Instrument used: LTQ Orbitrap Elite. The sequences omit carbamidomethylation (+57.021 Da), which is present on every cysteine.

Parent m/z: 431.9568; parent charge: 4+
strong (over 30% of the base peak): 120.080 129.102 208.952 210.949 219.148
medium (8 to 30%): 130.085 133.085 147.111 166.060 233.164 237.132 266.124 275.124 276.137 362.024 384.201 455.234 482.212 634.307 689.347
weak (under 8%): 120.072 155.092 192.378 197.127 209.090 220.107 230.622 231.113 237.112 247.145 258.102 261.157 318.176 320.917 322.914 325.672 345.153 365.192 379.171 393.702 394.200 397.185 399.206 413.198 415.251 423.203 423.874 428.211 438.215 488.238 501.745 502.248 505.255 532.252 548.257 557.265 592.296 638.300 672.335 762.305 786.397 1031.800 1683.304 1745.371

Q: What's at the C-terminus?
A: Lysine (K)

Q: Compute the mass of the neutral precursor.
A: 1723.798 Da = 4 × (m/z − 1.00728).

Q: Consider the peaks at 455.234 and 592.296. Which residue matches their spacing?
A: The peaks are 137.062 apart, matching histidine (H) with residue mass 137.059.

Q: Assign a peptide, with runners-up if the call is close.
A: LFVHQFS(ph)PPHHGNK
Assignment confidence: confident
Alternatives: none

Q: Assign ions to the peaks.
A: 120.080: imm. F, 129.102: y1-H2O, 130.085: y1-NH3, 147.111: y1, 233.164: a2, 261.157: b2, 318.176: y3, 365.192: int(VHQ), 384.201: int(FVH), 393.702: y7²⁺, 394.200: y7²⁺+i, 413.198: int(HQF), 428.211: y8-H3PO4²⁺, 455.234: y4, 501.745: y9-H3PO4²⁺, 592.296: y5, 634.307: y11-H3PO4²⁺, 689.347: y6, 786.397: y7